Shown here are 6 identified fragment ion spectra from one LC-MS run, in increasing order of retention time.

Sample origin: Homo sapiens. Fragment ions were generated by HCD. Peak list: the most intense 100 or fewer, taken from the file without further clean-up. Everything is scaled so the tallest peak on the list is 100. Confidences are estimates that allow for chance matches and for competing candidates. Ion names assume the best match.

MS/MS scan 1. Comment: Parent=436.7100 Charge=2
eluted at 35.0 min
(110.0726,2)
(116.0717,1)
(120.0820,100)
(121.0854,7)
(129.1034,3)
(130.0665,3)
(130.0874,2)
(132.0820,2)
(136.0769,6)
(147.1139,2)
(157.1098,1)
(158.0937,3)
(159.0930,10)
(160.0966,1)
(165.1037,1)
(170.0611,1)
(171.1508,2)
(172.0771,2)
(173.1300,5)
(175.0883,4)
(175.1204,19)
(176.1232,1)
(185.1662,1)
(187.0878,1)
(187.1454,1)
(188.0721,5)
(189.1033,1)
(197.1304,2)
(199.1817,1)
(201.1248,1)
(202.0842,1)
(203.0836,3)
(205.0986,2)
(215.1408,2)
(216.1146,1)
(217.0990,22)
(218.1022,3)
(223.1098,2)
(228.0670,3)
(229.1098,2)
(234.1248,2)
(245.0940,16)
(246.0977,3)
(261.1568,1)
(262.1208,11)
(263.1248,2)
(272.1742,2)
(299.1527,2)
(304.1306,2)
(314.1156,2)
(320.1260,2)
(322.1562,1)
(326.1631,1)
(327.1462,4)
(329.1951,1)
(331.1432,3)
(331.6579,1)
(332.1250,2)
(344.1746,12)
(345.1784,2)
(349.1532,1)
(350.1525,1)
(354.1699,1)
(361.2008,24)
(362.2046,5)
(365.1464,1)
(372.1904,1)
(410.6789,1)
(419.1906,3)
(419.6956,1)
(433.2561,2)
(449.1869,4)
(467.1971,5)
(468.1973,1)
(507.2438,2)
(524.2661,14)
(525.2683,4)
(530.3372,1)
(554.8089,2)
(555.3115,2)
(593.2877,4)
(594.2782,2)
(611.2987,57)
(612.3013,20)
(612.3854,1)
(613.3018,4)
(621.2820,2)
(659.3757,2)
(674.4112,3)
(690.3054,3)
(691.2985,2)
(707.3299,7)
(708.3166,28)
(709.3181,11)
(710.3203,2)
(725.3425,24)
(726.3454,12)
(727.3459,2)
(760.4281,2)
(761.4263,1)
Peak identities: y1+ = 175.1204, y2+ = 361.2008, y3+ = 524.2661, y4+ = 611.2987, y5+ = 725.3425, b2+ = 262.1208, b3+ = 349.1532, y1-H2O+ = 157.1098, y1-NH3+ = 158.0937, y2-NH3+ = 344.1746, y3-NH3+ = 507.2438, y4-H2O+ = 593.2877, y4-NH3+ = 594.2782, y5-H2O+ = 707.3299, y5-NH3+ = 708.3166, y5-H2O++ = 354.1699, b2-NH3+ = 245.0940, b3-H2O+ = 331.1432, b3-NH3+ = 332.1250, a2+ = 234.1248, int. NS = 202.0842, int. YW-CO = 322.1562, int. YW = 350.1525, int. NSY = 365.1464, imm. F = 120.0820, imm. Y = 136.0769, imm. W = 159.0930, imm. F M+1 = 121.0854, imm. W M+1 = 160.0966, y1+ M+1 = 176.1232, b2-NH3+ M+1 = 246.0977, b2+ M+1 = 263.1248, y2-NH3+ M+1 = 345.1784, y2+ M+1 = 362.2046, y3+ M+1 = 525.2683, y4+ M+1 = 612.3013, y4+ M+2 = 613.3018, y5-NH3+ M+1 = 709.3181, y5-NH3+ M+2 = 710.3203, y5+ M+1 = 726.3454, y5+ M+2 = 727.3459
Candidate peptides: {"FNSYWR": 0.99}
Chemical formula: C42H53N11O10
Mass error: +8.9 ppm
Explained intensity: 75%
Bonds covered: 5 of 5
Organism: Homo sapiens

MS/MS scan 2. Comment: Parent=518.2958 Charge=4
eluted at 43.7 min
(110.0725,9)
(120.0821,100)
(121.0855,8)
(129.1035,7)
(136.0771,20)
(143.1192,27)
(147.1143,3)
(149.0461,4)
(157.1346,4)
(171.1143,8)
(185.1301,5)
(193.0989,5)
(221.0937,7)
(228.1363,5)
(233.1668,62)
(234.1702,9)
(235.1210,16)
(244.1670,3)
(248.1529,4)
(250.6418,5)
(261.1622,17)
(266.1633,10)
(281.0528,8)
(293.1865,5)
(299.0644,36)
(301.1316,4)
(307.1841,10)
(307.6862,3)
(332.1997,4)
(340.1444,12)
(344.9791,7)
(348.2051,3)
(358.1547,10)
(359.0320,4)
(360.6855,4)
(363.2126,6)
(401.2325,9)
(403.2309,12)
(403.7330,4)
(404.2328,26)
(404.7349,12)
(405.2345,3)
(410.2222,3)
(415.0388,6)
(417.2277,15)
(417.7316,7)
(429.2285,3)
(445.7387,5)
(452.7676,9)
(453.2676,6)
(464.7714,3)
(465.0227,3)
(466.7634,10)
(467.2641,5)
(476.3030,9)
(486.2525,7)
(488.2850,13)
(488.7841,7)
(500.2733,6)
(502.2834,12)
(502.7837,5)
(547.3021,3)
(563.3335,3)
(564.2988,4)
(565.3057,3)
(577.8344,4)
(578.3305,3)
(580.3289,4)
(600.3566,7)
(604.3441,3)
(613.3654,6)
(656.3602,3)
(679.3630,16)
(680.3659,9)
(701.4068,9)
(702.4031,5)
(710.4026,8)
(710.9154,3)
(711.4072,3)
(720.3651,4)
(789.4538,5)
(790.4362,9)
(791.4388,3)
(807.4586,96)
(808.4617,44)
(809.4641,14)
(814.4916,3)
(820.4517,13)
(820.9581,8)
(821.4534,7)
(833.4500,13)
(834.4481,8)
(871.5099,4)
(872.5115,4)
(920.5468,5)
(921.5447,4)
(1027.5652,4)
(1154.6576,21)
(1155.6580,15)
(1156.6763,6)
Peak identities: y1+ = 147.1143, y2+ = 244.1670, y4+ = 563.3335, y5+ = 710.4026, y6+ = 807.4586, y6++ = 404.2328, y7+ = 920.5468, y9+ = 1154.6576, y9++ = 577.8344, y13++ = 820.4517, y13+++ = 547.3021, y14+++ = 580.3289, b2+ = 261.1622, b3+ = 332.1997, b5+ = 488.2850, y1-H2O+ = 129.1035, y6-NH3+ = 790.4362, a2+ = 233.1668, int. AV-CO = 143.1192, int. LA-CO = 157.1346, int. AV = 171.1143, int. LA = 185.1301, int. GY-CO = 193.0989, int. GY = 221.0937, int. AVG = 228.1363, int. PH = 235.1210, int. HK = 266.1633, int. YH = 301.1316, int. PHI = 348.2051, int. GYH = 358.1547, int. PFR = 401.2325, int. RYP = 417.2277, int. YHK = 429.2285, int. KPHI = 476.3030, int. GYHK = 486.2525, int. HKPH = 500.2733, int. PFRY = 564.2988, imm. H = 110.0725, imm. F = 120.0821, imm. Y = 136.0771, imm. F M+1 = 121.0855, a2+ M+1 = 234.1702, y6++ M+1 = 404.7349, y6++ M+2 = 405.2345, int. PFRY M+1 = 565.3057, y9++ M+1 = 578.3305, y5+ M+1 = 711.4072, y6-NH3+ M+1 = 791.4388, y6+ M+1 = 808.4617, y6+ M+2 = 809.4641, y13++ M+1 = 820.9581, y13++ M+2 = 821.4534, y7+ M+1 = 921.5447, y9+ M+1 = 1155.6580
Candidate peptides: {"FLAVGYHKPHIPFRYPK": 0.99}
Chemical formula: C103H148N26O20
Mass error: +8.6 ppm
Explained intensity: 70%
Bonds covered: 11 of 16
Organism: Homo sapiens

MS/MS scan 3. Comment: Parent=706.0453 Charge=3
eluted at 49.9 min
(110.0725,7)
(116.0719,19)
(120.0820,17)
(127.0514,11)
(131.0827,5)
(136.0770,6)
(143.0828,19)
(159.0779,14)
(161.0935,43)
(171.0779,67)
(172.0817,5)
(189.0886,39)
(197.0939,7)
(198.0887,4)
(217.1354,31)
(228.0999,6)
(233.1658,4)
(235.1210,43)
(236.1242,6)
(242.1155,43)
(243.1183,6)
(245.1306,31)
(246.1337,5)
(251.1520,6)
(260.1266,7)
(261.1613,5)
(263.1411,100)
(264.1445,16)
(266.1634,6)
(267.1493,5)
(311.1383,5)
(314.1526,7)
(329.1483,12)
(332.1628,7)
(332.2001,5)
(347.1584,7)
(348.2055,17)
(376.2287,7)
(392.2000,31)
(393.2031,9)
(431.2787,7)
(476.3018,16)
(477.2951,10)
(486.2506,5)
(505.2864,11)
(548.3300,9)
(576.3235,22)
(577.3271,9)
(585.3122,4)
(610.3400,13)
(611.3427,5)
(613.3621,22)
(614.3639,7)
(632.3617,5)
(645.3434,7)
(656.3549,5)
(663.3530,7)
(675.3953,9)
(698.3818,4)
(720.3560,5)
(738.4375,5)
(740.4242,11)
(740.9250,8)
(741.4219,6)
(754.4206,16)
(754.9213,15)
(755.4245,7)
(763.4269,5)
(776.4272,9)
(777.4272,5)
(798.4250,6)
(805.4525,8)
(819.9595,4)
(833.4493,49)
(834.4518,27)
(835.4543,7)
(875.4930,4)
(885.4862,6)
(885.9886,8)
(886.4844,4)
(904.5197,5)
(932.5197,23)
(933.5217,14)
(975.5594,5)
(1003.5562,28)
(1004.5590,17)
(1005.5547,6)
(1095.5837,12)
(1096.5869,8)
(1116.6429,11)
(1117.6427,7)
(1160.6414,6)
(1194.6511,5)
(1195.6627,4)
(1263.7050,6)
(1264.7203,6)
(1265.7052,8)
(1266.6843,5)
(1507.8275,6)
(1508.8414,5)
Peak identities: y2+ = 263.1411, y3+ = 376.2287, y5+ = 610.3400, y6+ = 738.4375, y7+ = 875.4930, y9+ = 1095.5837, y10+ = 1194.6511, y13++ = 763.4269, y15++ = 885.4862, b2+ = 189.0886, b3+ = 260.1266, b4+ = 347.1584, y2-H2O+ = 245.1306, b2-H2O+ = 171.0779, b3-H2O+ = 242.1155, b4-H2O+ = 329.1483, a2+ = 161.0935, int. SPF-H2O = 314.1526, int. SPF = 332.1628, int. FLA = 332.2001, int. PHI = 348.2055, int. PFF = 392.2000, int. KPHI = 476.3018, int. GYHK = 486.2506, int. PFFL = 505.2864, int. PFFLA = 576.3235, int. PFFLAV = 675.3953, imm. H = 110.0725, imm. F = 120.0820, imm. Y = 136.0770, b2-H2O+ M+1 = 172.0817, b3-H2O+ M+1 = 243.1183, y2-H2O+ M+1 = 246.1337, y2+ M+1 = 264.1445, int. PFF M+1 = 393.2031, int. PFFLA M+1 = 577.3271, y5+ M+1 = 611.3427, y15++ M+1 = 885.9886, y15++ M+2 = 886.4844, y9+ M+1 = 1096.5869, y10+ M+1 = 1195.6627
Candidate peptides: {"TSASPFFLAVGYHKPHIPF": 0.99}
Chemical formula: C104H146N24O24
Mass error: +9.4 ppm
Explained intensity: 51%
Bonds covered: 11 of 18
Organism: Homo sapiens

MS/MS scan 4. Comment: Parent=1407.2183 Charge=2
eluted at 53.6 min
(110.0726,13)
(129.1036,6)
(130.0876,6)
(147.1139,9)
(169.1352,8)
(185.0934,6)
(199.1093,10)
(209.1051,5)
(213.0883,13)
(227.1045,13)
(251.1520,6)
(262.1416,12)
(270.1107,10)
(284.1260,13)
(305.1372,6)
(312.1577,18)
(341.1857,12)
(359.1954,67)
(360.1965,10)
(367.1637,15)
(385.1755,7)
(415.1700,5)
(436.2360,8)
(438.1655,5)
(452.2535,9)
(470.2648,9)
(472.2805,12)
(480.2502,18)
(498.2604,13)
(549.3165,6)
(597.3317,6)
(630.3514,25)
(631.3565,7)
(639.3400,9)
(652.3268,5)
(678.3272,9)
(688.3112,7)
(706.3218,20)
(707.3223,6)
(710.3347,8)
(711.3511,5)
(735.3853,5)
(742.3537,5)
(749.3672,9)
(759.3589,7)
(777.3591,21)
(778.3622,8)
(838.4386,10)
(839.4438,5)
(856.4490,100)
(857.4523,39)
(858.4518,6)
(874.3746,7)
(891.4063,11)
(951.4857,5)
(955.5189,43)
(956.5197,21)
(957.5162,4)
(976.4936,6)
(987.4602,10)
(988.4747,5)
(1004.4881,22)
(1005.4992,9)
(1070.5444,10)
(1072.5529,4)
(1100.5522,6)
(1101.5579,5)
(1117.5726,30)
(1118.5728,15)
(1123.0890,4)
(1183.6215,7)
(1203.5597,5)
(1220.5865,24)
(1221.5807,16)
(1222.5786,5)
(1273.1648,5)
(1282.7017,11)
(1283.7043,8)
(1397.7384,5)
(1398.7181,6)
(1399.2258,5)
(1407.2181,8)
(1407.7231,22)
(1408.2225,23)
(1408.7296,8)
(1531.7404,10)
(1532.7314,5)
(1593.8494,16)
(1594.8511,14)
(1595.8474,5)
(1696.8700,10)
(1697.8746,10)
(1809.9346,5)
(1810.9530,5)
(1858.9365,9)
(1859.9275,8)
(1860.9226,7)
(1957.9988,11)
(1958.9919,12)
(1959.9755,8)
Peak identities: y1+ = 147.1139, y2+ = 262.1416, y3+ = 359.1954, y4+ = 472.2805, y6+ = 630.3514, y8+ = 856.4490, y9+ = 955.5189, y10+ = 1070.5444, y11+ = 1183.6215, y12+ = 1282.7017, y13+ = 1397.7384, y15+ = 1593.8494, b2+ = 213.0883, b3+ = 270.1107, b11+ = 1220.5865, b14+ = 1531.7404, b18+ = 1957.9988, y1-H2O+ = 129.1036, y1-NH3+ = 130.0876, y3-H2O+ = 341.1857, y8-H2O+ = 838.4386, b11-NH3+ = 1203.5597, a2+ = 185.0934, precursor++ = 1407.2181, int. PE-CO = 199.1093, int. HA = 209.1051, int. PE = 227.1045, int. LH = 251.1520, int. PEG = 284.1260, int. PVD = 312.1577, int. PEGT = 385.1755, int. LHAN = 436.2360, int. PEGTL = 498.2604, int. PVDVLD = 639.3400, imm. H = 110.0726, y3+ M+1 = 360.1965, y6+ M+1 = 631.3565, y8-H2O+ M+1 = 839.4438, y8+ M+1 = 857.4523, y8+ M+2 = 858.4518, y9+ M+1 = 956.5197, y9+ M+2 = 957.5162, b11+ M+1 = 1221.5807, b11+ M+2 = 1222.5786, y12+ M+1 = 1283.7043, precursor++ M+1 = 1407.7231, precursor++ M+2 = 1408.2225, precursor++ M+3 = 1408.7296, b14+ M+1 = 1532.7314, y15+ M+1 = 1594.8511, y15+ M+2 = 1595.8474, b18+ M+1 = 1958.9919
Candidate peptides: {"PDGELHANLLC(cam)PVDVLDVPEGTLPDK": 0.99}
Chemical formula: C123H197N31O42S
Mass error: +9.5 ppm
Explained intensity: 65%
Bonds covered: 14 of 25
Organism: Homo sapiens

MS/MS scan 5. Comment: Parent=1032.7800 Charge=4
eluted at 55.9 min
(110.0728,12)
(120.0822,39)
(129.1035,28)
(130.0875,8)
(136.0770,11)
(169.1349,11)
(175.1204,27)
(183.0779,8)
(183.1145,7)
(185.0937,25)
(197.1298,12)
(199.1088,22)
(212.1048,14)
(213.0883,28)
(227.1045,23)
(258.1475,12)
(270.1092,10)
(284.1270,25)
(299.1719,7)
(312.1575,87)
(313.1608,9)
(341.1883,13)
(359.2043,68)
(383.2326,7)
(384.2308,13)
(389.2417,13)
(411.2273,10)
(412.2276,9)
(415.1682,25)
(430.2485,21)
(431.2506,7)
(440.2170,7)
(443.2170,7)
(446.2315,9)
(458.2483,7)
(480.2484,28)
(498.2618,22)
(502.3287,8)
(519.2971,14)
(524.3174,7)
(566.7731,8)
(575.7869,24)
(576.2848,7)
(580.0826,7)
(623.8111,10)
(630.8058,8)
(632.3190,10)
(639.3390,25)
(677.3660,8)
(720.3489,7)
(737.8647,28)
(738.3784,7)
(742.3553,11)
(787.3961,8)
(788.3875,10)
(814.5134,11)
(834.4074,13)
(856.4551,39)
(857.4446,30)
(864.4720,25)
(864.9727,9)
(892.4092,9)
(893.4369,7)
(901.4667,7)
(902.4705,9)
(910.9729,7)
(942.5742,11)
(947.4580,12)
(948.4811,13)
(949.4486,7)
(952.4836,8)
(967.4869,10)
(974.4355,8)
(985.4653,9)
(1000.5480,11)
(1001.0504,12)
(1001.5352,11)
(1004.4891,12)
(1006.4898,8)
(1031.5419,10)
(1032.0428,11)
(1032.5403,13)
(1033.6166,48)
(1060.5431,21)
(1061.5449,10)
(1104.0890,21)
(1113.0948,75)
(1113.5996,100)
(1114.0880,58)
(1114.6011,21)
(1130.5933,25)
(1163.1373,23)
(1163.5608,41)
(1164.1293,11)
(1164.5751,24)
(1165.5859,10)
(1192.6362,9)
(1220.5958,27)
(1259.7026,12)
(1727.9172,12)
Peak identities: y3+ = 389.2417, y4+ = 502.3287, y7+ = 814.5134, y8+ = 942.5742, y11+ = 1259.7026, y15+ = 1727.9172, y15++ = 864.4720, y20++ = 1113.0948, b8+ = 893.4369, b9+ = 1006.4898, b17++ = 952.4836, y1-H2O+ = 129.1035, y1-NH3+ = 130.0875, y2-H2O+ = 258.1475, y20-H2O++ = 1104.0890, imm. H = 110.0728, y15++ M+1 = 864.9727, y20++ M+1 = 1113.5996
Candidate peptides: {"(carb)-DGELHANLLC(cam)PVDVLDVPEGTLPDKQSTEQAIQLLEK": 0.90}
Chemical formula: C178H291N47O63S
Mass error: +4.3 ppm
Explained intensity: 21%
Bonds covered: 9 of 36
Organism: Homo sapiens

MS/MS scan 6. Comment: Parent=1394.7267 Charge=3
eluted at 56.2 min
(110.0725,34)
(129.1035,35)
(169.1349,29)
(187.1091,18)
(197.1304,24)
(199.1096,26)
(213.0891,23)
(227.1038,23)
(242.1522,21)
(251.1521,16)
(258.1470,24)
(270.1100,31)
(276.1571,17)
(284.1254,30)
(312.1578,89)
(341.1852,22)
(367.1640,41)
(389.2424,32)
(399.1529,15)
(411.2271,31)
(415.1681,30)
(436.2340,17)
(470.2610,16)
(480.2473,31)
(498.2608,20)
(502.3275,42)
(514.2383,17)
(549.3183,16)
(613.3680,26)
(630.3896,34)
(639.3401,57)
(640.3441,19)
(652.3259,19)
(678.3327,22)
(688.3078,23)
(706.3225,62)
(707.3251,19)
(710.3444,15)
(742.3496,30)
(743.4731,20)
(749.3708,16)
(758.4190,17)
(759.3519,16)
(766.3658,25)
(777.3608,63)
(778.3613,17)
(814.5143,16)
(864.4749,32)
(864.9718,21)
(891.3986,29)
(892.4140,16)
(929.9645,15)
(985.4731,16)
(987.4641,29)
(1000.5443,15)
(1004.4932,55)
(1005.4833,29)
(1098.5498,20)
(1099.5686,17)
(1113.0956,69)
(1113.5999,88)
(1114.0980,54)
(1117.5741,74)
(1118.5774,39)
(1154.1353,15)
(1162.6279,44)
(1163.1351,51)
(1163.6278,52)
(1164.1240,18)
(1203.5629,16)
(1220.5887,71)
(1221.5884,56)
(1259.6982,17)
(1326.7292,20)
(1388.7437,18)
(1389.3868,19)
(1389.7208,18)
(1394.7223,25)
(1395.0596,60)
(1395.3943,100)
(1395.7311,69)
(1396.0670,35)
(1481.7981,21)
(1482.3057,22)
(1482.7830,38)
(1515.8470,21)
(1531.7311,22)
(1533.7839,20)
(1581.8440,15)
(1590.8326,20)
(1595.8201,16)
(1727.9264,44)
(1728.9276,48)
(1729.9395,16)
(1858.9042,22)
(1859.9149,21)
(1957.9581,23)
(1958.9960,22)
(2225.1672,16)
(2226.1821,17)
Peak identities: y2+ = 276.1571, y3+ = 389.2424, y4+ = 502.3275, y5+ = 630.3896, y6+ = 743.4731, y7+ = 814.5143, y11+ = 1259.6982, y13+ = 1515.8470, y13++ = 758.4190, y15+ = 1727.9264, y15++ = 864.4749, y20+ = 2225.1672, y20++ = 1113.0956, y21++ = 1162.6279, y27++ = 1481.7981, b2+ = 213.0891, b3+ = 270.1100, b4+ = 399.1529, b11+ = 1220.5887, b14+ = 1531.7311, b14++ = 766.3658, b17+ = 1858.9042, b17++ = 929.9645, b18+ = 1957.9581, y1-H2O+ = 129.1035, y2-H2O+ = 258.1470, y5-NH3+ = 613.3680, y21-NH3++ = 1154.1353, b11-NH3+ = 1203.5629, precursor-H2O+++ = 1388.7437, precursor+++ = 1394.7223, int. PEG = 284.1254, int. PVD = 312.1578, int. PDK = 341.1852, int. PVDV = 411.2271, int. LHAN = 436.2340, int. PEGTL = 498.2608, int. PVDVLD = 639.3401, imm. H = 110.0725, int. PVDVLD M+1 = 640.3441, y15++ M+1 = 864.9718, y20++ M+1 = 1113.5999, y20++ M+2 = 1114.0980, y21++ M+1 = 1163.1351, y21++ M+2 = 1163.6278, y21++ M+3 = 1164.1240, b11+ M+1 = 1221.5884, precursor+++ M+1 = 1395.0596, precursor+++ M+2 = 1395.3943, precursor+++ M+3 = 1395.7311, y27++ M+1 = 1482.3057, y15+ M+1 = 1728.9276, y15+ M+2 = 1729.9395, b17+ M+1 = 1859.9149, y20+ M+1 = 2226.1821
Candidate peptides: {"PDGELHANLLC(cam)PVDVLDVPEGTLPDKQSTEQAIQLLEK": 0.99}
Chemical formula: C182H297N47O63S
Mass error: +9.1 ppm
Explained intensity: 61%
Bonds covered: 16 of 37
Organism: Homo sapiens